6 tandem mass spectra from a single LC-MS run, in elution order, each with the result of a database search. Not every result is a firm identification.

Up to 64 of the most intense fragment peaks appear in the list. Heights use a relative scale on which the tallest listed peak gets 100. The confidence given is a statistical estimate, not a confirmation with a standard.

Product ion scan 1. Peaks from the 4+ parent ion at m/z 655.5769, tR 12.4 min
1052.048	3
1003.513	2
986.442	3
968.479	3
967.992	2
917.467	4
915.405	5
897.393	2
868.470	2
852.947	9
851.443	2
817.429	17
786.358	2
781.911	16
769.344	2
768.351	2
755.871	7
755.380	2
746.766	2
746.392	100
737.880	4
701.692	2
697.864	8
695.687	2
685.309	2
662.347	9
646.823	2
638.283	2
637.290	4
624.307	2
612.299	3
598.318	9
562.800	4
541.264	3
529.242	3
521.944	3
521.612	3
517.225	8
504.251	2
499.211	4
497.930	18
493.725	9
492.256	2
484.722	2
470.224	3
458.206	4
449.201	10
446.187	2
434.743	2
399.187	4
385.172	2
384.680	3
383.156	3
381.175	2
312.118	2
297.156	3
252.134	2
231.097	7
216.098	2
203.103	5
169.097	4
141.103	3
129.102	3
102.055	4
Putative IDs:
1) TEAWRSGVRHERPSHARQSSTPS - 45%
Assignments: 102.055 imm. E; 203.103 y2; 231.097 b2; 521.612 b13+++; 521.944 b13+++ isotope; 646.823 b11-NH3++; 781.911 b13++

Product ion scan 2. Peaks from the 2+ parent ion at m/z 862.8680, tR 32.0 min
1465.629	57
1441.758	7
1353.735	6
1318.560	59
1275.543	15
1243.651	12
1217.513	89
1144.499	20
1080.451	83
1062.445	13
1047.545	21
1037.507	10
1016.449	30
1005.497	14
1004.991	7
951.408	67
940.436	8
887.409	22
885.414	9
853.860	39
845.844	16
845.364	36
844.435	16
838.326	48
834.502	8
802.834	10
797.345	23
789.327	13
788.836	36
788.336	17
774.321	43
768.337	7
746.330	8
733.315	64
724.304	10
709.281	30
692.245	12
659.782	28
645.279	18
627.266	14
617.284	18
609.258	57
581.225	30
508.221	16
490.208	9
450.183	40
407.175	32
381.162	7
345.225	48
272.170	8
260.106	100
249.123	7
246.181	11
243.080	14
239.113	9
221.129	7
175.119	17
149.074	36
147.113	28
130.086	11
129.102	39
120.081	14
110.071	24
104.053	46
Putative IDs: unknown

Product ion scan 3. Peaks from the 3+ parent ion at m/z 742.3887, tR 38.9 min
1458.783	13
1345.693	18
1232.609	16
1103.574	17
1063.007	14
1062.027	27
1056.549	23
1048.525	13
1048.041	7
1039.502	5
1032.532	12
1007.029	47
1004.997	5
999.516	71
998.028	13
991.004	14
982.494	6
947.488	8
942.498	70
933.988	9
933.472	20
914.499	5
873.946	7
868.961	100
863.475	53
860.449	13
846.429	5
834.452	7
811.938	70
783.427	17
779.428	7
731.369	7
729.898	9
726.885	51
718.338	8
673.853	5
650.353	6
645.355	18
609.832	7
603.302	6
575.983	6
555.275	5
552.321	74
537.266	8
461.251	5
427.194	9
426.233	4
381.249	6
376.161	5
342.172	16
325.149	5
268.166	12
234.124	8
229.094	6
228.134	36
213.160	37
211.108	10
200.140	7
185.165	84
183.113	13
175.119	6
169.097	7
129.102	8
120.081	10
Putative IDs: unassigned
Seems to contain ions of: LVEGTPAVILEAVSKDEANAAK [z=3] - 213.160 b2; 718.338 y7; 846.429 y8; 1032.532 y10; 1103.574 y11; 1232.609 y12; 1345.693 y13; 1458.783 y14

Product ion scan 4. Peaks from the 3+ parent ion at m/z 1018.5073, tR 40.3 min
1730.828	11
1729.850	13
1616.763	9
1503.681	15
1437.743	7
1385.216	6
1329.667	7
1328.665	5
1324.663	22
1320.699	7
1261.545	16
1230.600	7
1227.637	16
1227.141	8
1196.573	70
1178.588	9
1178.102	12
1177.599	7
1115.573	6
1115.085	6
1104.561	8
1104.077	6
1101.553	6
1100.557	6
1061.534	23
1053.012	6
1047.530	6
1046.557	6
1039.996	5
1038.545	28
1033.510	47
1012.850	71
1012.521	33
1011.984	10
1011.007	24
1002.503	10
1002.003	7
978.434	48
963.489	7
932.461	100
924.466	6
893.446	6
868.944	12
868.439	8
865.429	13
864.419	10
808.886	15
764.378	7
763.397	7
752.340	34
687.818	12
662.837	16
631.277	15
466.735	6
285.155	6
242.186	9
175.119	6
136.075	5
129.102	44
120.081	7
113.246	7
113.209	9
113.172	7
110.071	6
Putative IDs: no confident match
Seems to contain ions of: QGVESVVFDKVQPNPVVEHVMEASSLAR [z=3] - 175.119 y1; 285.155 b3; 864.419 y8; 963.489 y9; 1100.557 y10; 1328.665 y12

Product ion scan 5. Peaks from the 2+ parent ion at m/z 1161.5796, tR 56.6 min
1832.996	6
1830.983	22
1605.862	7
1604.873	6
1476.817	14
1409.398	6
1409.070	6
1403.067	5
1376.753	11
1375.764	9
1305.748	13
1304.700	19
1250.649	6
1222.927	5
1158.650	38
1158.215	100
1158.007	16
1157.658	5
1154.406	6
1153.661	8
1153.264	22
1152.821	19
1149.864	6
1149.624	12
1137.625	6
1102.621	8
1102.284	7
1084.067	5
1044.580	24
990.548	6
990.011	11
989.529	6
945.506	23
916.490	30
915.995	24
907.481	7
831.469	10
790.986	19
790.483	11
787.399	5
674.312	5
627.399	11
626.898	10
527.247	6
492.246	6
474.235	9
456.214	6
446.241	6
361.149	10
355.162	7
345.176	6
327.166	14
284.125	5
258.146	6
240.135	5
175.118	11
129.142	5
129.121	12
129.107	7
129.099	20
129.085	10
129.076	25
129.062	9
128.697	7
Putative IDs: not identified
Seems to contain ions of: SGISFPEGATAFLVNGNSSLVVR [z=2] - 175.118 y1; 258.146 b3; 345.176 b4; 492.246 b5; 831.469 y8; 945.506 y9; 1044.580 y10; 1157.658 y11; 1375.764 y13; 1476.817 y14; 1604.873 y16; 1830.983 y18

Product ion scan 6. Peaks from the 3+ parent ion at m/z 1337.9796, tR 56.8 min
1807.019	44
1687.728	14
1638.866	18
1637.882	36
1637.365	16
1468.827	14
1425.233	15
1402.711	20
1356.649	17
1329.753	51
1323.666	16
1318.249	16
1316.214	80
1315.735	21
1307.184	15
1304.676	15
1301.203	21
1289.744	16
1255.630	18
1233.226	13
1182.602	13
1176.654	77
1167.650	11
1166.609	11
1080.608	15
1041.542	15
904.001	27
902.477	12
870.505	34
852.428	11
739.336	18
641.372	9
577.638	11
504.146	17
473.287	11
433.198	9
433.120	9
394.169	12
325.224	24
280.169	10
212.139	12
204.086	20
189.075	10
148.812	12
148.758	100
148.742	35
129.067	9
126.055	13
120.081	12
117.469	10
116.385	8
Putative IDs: no peptide assigned

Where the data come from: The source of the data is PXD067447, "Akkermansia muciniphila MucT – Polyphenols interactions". Sample: Akkermansia muciniphila ATCC BAA-835. Conditions of this sample: strain: MucT (ATCC BAA-835); material: cells; medium: basal medium; treatment: vehicle control; time: 21 h. Proteins were cut into peptides with trypsin. Instrument used: Orbitrap Exploris 480. Fragmentation used: HCD.